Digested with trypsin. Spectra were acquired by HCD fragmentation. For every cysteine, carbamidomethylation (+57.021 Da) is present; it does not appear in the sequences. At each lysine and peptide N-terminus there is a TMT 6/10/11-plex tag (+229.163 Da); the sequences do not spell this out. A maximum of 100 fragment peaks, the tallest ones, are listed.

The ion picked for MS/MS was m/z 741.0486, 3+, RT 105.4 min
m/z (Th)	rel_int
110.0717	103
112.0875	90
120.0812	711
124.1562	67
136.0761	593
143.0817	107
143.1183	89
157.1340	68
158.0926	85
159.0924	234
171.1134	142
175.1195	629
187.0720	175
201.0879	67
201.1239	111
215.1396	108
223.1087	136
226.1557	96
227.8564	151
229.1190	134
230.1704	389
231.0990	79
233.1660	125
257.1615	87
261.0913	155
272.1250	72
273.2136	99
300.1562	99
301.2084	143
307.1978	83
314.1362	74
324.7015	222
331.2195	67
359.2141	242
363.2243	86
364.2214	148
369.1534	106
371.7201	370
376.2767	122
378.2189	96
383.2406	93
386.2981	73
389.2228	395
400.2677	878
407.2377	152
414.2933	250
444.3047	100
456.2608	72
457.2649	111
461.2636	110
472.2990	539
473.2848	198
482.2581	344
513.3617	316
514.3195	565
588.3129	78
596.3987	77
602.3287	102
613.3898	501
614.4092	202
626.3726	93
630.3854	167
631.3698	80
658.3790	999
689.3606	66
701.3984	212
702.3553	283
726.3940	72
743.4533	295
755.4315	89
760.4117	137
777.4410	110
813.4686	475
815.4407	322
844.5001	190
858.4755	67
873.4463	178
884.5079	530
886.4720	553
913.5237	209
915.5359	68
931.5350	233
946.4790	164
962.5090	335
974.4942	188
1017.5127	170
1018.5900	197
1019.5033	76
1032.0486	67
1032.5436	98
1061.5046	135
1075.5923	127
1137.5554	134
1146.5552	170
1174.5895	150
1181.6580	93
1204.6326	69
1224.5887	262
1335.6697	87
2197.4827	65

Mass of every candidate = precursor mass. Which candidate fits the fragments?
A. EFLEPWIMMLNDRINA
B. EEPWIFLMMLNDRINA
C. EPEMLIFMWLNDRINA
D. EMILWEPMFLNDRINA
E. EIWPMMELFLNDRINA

E; EIWPMMELFLNDRINA.

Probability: 0.99
Ion assignments: 473.2848: y4 | 588.3129: y5 | 702.3553: y6 | 815.4407: y7 | 962.5090: y8 | 1075.5923: y9 | 1204.6326: y10 | 1335.6697: y11 | 359.2141: b1 | 472.2990: b2 | 658.3790: b3 | 755.4315: b4 | 886.4720: b5 | 1017.5127: b6 | 1146.5552: b7 | 187.0720: y2-17 | 300.1562: y3-17 | 456.2608: y4-17 | 331.2195: a1 | 444.3047: a2 | 630.3854: a3 | 858.4755: a5 | 112.0875: immonium R-17 | 120.0812: immonium F | 159.0924: immonium W | 230.1704: tag ion